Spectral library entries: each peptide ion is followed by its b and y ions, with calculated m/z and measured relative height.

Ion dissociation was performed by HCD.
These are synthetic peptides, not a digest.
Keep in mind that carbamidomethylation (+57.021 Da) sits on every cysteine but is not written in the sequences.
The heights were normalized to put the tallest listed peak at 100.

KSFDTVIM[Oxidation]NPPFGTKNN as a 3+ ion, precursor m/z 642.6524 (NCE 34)
133.061 : 68 [y1+]
247.104 : 14 [y2+]
389.198 : 23 [y7++]
396.219 : 5 [b7++]
437.725 : 100 [y8++]
469.736 : 7 [b8++]
478.230 : 22 [b4+]
533.268 : 22 [y5+]
575.284 : 5 [b10++]
579.277 : 19 [b5+]
678.346 : 80 [b6+]
680.336 : 18 [y6+]
777.389 : 80 [y7+]
791.430 : 50 [b7+]
874.442 : 77 [y8+]
938.465 : 14 [b8+]
988.485 : 19 [y9+]
1052.508 : 26 [b9+]

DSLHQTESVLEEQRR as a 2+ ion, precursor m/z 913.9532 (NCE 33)
175.119 : 26 [y1+]
453.209 : 16 [b4+]
459.279 : 9 [y3+]
581.268 : 12 [b5+]
588.321 : 8 [y4+]
623.823 : 1 [y10++]
682.315 : 5 [b6+]
687.852 : 4 [y11++]
717.364 : 2 [y5+]
756.382 : 16 [y12++]
811.358 : 6 [b7+]
812.924 : 5 [y13++]
826.897 : 2 [b14++]
830.448 : 2 [y6+]
856.440 : 100 [y14++]
898.390 : 3 [b8+]
929.516 : 1 [y7+]
997.458 : 3 [b9+]
1016.548 : 9 [y8+]
1110.543 : 3 [b10+]
1145.591 : 2 [y9+]
1239.585 : 4 [b11+]
1246.639 : 6 [y10+]
1368.628 : 3 [b12+]
1374.697 : 3 [y11+]
1652.787 : 5 [b14+]

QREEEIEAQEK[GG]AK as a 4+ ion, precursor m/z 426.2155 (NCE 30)
147.113 : 17 [y1+]
218.150 : 33 [y2+]
272.130 : 5 [b4++]
285.167 : 3 [b2+]
336.651 : 10 [b5++]
359.198 : 3 [y5++]
394.717 : 5 [y6++]
414.210 : 5 [b3+]
457.714 : 13 [b7++]
459.238 : 3 [y7++]
460.288 : 38 [y3+]
543.252 : 20 [b4+]
589.330 : 47 [y4+]
672.295 : 100 [b5+]
717.389 : 12 [y5+]
785.379 : 32 [b6+]
787.394 : 2 [y12++]
788.426 : 19 [y6+]
914.421 : 20 [b7+]
917.469 : 7 [y7+]

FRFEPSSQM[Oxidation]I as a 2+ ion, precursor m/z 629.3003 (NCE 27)
132.102 : 6 [y1+]
279.137 : 71 [y2+]
304.177 : 7 [b2+]
339.174 : 2 [b5++]
382.690 : 5 [b6++]
407.196 : 6 [y3+]
426.206 : 10 [b7++]
451.245 : 4 [b3+]
490.235 : 42 [b8++]
494.228 : 7 [y4+]
563.753 : 89 [b9++]
580.288 : 100 [b4+]
677.341 : 13 [b5+]
678.313 : 47 [y6+]
764.373 : 30 [b6+]
851.405 : 24 [b7+]
954.424 : 3 [y8+]
979.463 : 84 [b8+]
1126.499 : 14 [b9+]

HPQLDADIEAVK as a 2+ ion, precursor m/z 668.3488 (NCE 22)
147.113 : 6 [y1+]
235.119 : 36 [b2+]
246.181 : 3 [y2+]
317.218 : 4 [y3+]
476.262 : 1 [b4+]
510.243 : 6 [b9++]
545.762 : 6 [b10++]
559.345 : 9 [y5+]
591.289 : 4 [b5+]
595.296 : 2 [b11++]
599.819 : 100 [y11++]
745.409 : 3 [y7+]
777.353 : 5 [b7+]
860.436 : 2 [y8+]
890.437 : 1 [b8+]
973.520 : 4 [y9+]
1019.479 : 3 [b9+]
1090.516 : 5 [b10+]
1101.579 : 20 [y10+]
1189.585 : 5 [b11+]
1198.631 : 6 [y11+]

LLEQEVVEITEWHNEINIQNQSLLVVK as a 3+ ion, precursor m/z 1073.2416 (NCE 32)
147.113 : 24 [y1+]
227.175 : 100 [b2+]
246.181 : 47 [y2+]
345.250 : 40 [y3+]
356.218 : 29 [b3+]
458.334 : 41 [y4+]
484.277 : 20 [b4+]
571.418 : 16 [y5+]
613.319 : 30 [b5+]
658.450 : 25 [y6+]
712.388 : 25 [b6+]
786.508 : 10 [y7+]
811.456 : 8 [b7+]
860.931 : 5 [b14++]
874.986 : 20 [y15++]
900.551 : 31 [y8+]
940.499 : 10 [b8+]
968.026 : 18 [y16++]
1028.610 : 33 [y9+]
1032.547 : 6 [y17++]
1083.071 : 28 [y18++]
1139.613 : 14 [y19++]
1141.694 : 16 [y10+]
1204.134 : 24 [y20++]
1253.669 : 28 [y21++]
1255.737 : 48 [y11+]
1303.203 : 18 [y22++]
1367.724 : 15 [y23++]
1368.821 : 17 [y12+]
1380.696 : 9 [b23++]
1431.753 : 5 [y24++]
1496.275 : 7 [y25++]
1497.864 : 13 [y13+]
1606.811 : 6 [b13+]
1611.906 : 28 [y14+]
1748.965 : 19 [y15+]
1935.045 : 8 [y16+]

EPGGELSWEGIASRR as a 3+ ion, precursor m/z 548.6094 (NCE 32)
175.119 : 5 [y1+]
330.201 : 11 [y6++]
394.722 : 6 [y7++]
487.762 : 19 [y8++]
489.289 : 2 [y4+]
531.278 : 84 [y9++]
587.820 : 100 [y10++]
652.341 : 22 [y11++]
659.395 : 4 [y6+]
680.852 : 14 [y12++]
709.363 : 84 [y13++]
757.889 : 2 [y14++]
788.437 : 2 [y7+]

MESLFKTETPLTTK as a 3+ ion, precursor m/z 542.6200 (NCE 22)
261.090 : 30 [b2+]
280.176 : 4 [y5++]
348.122 : 3 [b3+]
445.745 : 1 [y8++]
483.734 : 1 [b8++]
509.793 : 3 [y9++]
534.258 : 2 [b9++]
559.345 : 7 [y5+]
583.327 : 8 [y10++]
639.869 : 7 [y11++]
660.393 : 4 [y6+]
683.385 : 100 [y12++]
747.906 : 39 [y13++]
789.435 : 2 [y7+]
890.483 : 3 [y8+]

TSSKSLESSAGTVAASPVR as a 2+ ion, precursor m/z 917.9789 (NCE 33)
175.119 : 10 [y1+]
189.087 : 5 [b2+]
371.240 : 18 [y3+]
404.214 : 16 [b4+]
458.272 : 22 [y4+]
491.246 : 32 [b5+]
529.309 : 14 [y5+]
600.346 : 26 [y6+]
699.415 : 13 [y7+]
733.373 : 16 [b7+]
780.423 : 23 [y16++]
800.462 : 11 [y8+]
820.405 : 7 [b8+]
823.939 : 19 [y17++]
857.484 : 55 [y9+]
867.455 : 3 [y18++]
907.437 : 6 [b9+]
928.521 : 37 [y10+]
978.474 : 3 [b10+]
1015.553 : 48 [y11+]
1102.585 : 100 [y12+]
1231.628 : 79 [y13+]
1344.712 : 42 [y14+]
1377.686 : 2 [b15+]
1431.744 : 59 [y15+]

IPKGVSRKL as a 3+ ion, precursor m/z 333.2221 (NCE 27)
211.144 : 1 [b2+]
330.214 : 4 [y6++]
394.261 : 34 [y7++]
433.782 : 3 [b8++]
442.787 : 100 [y8++]
503.330 : 8 [y4+]
602.398 : 4 [y5+]
659.420 : 69 [y6+]
787.515 : 13 [y7+]